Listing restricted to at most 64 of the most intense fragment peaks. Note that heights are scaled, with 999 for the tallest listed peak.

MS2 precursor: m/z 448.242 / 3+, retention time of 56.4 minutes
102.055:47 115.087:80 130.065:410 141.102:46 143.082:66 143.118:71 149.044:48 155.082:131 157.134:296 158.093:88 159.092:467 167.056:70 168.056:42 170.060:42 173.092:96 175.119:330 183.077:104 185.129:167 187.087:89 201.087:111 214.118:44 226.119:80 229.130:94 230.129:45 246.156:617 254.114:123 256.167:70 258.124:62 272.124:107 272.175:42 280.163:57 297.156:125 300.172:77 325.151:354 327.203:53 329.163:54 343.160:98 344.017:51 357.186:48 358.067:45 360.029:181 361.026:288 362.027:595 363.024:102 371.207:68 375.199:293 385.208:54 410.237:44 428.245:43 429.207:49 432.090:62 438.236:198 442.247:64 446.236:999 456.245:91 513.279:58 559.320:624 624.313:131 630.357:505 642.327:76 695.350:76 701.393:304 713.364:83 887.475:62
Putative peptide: EAAALWAALAEAR (almost certain, 99%)
Mods: none; Elemental formula: C60H95N17O18; Calculated monoisotopic mass: 1341.7041 Da; Share of listed intensity explained: 74%; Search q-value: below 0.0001; From protein: Hydrolase (FRAAL6032, Q0RD18); Precursor neutral mass: 1341.704 Da
Ions assigned:
102.055 47 a1
115.087 80 internal AA-CO
130.065 410 none
141.102 46 none
143.082 66 internal AA
143.118 71 none
149.044 48 none
155.082 131 none
157.134 296 internal AL-CO
158.093 88 y1-NH3
159.092 467 immonium W
167.056 70 none
168.056 42 none
170.060 42 none
173.092 96 a2
175.119 330 y1
183.077 104 b2-H2O
185.129 167 internal AL
187.087 89 none
201.087 111 b2
214.118 44 internal AAA
226.119 80 none
229.130 94 y2-NH3
230.129 45 internal WA-CO
246.156 617 y2
254.114 123 b3-H2O
256.167 70 internal AAL
258.124 62 internal WA
272.124 107 b3
272.175 42 internal LW-CO
280.163 57 y5^2
297.156 125 none
300.172 77 internal LW
325.151 354 b4-H2O
327.203 53 internal AAAL
329.163 54 internal WAA
343.160 98 b4
344.017 51 none
357.186 48 y3-H2O
358.067 45 none
360.029 181 none
361.026 288 none
362.027 595 none
363.024 102 none
371.207 68 internal ALW
375.199 293 y3
385.208 54 internal ALAE
410.237 44 none
428.245 43 none
429.207 49 y4-NH3
432.090 62 none
438.236 198 b5-H2O
442.247 64 internal AALW
446.236 999 y4
456.245 91 b5
513.279 58 none
559.320 624 y5
624.313 131 b6-H2O
630.357 505 y6
642.327 76 b6
695.350 76 b7-H2O
701.393 304 y7
713.364 83 b7
887.475 62 y8

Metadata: The sample was prepared from Frankia alni ACN14a. Conditions of this sample: strain: ACN14a. The peptides come from proteins digested with trypsin. Instrument: Q Exactive.